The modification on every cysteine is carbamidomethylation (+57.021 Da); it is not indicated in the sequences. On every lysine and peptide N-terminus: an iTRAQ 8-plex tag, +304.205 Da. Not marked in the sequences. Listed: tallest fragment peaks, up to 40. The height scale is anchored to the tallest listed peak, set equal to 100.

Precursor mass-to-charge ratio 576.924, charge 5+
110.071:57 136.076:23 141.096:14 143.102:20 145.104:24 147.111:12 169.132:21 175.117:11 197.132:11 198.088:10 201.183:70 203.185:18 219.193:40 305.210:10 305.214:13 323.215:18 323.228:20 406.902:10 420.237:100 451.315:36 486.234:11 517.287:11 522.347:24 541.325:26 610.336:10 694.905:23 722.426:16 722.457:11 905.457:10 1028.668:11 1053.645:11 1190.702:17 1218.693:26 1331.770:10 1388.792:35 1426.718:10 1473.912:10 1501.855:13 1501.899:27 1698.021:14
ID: KGGTEHLGLPVFNTVAEAK
ID confidence: very strong
PTMs: only the fixed ones
Elemental formula: C109[13C]21H214N33[15N]3O36
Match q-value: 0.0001
Measured neutral mass: 2879.584 Da
Peak labels: {"immonium H": 110.071, "tag ion": 305.210, "b6³⁺": 406.902, "y1": 451.315, "y2": 522.347, "b5²⁺": 541.325, "b8²⁺": 694.905, "y4": 722.426, "a6": 1190.702, "b6": 1218.693, "b7": 1331.770, "b8": 1388.792, "b9": 1501.899, "b11": 1698.021}

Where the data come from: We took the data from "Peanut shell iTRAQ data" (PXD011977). Species sampled: Arachis hypogaea. Sample conditions: run type: fraction series; material: shell; extract: high-pH reversed-phase peptide fraction; itraq channels: mixed treatment conditions. Protease used: trypsin. Which instrument? TripleTOF 5600.